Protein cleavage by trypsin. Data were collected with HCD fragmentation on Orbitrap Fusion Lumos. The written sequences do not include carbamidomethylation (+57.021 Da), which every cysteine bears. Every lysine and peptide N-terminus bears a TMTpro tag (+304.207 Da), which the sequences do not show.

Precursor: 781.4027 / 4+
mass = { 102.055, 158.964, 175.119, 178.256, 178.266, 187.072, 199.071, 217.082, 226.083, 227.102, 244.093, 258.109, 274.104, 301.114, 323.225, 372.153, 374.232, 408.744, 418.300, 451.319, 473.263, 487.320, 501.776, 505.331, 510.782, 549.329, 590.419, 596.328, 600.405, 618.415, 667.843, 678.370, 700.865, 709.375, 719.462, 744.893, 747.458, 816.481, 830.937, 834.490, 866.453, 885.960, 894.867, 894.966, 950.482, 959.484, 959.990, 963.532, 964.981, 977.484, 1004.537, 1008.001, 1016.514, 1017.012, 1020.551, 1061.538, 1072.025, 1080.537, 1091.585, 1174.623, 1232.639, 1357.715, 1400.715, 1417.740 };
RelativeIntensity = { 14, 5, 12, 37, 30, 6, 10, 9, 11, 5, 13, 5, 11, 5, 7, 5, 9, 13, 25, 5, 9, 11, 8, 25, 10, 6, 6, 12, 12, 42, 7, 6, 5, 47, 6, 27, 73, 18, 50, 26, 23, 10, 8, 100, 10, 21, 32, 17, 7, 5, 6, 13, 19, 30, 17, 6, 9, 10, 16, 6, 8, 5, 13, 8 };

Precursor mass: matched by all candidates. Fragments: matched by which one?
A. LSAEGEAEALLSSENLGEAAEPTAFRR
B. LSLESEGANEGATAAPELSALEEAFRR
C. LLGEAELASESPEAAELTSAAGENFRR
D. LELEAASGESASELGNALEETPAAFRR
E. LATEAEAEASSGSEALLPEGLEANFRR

LSLESEGANEGATAAPELSALEEAFRR (B).

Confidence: 0.99
Interpreted peaks:
  894.966 y17++
  747.458 b4
  830.937 y15++
  709.375 y12++
  618.415 b3
  959.990 y18++ M+1
  1017.012 y19++ M+1
  744.893 y13++
  834.490 b5
  505.331 b2
  418.300 b1
  866.453 y16++
  959.484 y18++
  1016.514 y19++
  816.481 b5-H2O
  1020.551 b7
  963.532 b6
  1091.585 b8
  102.055 immonium E
  1008.001 y19-NH3++
  244.093 internal NE
  1400.715 y12-NH3
  596.328 y10++
  175.119 y1
  600.405 b3-H2O
  487.320 b2-H2O
  274.104 internal SEG
  226.083 internal NE-H2O
  950.482 y18-H2O++
  885.960 y17-H2O++
  199.071 internal ES-H2O
  1080.537 y21++
  217.082 internal ES
  1072.025 y21-NH3++
  1417.740 y12
  549.329 y4
  1174.623 y10-NH3
  187.072 internal EG
  678.370 y5
  590.419 a3
  1061.538 y9-NH3
  719.462 a4
  227.102 internal PE
  372.153 internal EGAN
  700.865 y12-NH3++
  258.109 internal EGA
  301.114 internal NEG